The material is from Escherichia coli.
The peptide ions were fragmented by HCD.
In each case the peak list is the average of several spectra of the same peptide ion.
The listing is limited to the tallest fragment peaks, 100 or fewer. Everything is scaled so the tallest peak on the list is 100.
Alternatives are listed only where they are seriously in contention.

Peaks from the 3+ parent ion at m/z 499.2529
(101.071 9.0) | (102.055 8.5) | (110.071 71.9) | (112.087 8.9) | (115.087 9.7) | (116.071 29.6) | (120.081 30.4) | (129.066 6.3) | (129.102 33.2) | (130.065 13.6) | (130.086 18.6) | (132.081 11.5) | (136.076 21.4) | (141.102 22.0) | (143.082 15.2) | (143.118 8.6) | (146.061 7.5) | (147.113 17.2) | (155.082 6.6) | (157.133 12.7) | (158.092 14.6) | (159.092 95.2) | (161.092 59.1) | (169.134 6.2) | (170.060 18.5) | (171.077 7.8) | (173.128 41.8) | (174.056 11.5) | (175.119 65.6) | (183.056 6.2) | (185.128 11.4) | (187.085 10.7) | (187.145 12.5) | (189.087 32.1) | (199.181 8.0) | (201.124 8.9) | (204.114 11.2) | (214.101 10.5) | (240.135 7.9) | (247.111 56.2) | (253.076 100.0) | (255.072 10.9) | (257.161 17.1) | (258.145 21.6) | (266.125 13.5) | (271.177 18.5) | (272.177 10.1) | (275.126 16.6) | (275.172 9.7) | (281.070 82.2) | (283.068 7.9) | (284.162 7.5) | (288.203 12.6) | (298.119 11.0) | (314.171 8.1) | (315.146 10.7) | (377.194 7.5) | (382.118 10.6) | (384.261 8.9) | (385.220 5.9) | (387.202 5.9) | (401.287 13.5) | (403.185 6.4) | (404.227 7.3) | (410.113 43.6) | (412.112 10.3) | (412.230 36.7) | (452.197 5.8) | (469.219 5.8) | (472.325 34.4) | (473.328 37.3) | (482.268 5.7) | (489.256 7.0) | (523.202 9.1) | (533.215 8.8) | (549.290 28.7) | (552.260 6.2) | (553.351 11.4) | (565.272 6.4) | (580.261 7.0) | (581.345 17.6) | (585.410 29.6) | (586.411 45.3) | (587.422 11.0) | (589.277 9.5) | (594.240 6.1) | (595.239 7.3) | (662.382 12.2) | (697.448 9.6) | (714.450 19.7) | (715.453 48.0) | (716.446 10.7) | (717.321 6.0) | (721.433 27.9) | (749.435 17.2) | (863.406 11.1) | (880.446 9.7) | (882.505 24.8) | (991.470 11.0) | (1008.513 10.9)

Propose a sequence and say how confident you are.
1) TSIWQW[Dioxidation]IHHQK (confidence 0.99)

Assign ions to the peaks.
147.113 = y1 | 275.172 = y2 | 412.230 = y3 | 549.290 = y4 | 662.382 = y5 | 880.446 = y6 | 1008.513 = y7 | 189.087 = b2 | 129.102 = y1-H2O | 130.086 = y1-NH3 | 257.161 = y2-H2O | 258.145 = y2-NH3 | 863.406 = y6-NH3 | 991.470 = y7-NH3 | 589.277 = y8-NH3++ | 171.077 = b2-H2O | 284.162 = b3-H2O | 161.092 = a2 | 387.202 = int SIW | 403.185 = int HHQ | 469.219 = int W[Dioxidation]IH | 533.215 = int WQW[Dioxidation] | 101.071 = Q immonium | 110.071 = H immonium | 159.092 = W immonium

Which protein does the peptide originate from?
Malate synthase A (aceB, P08997), residues 456 to 466.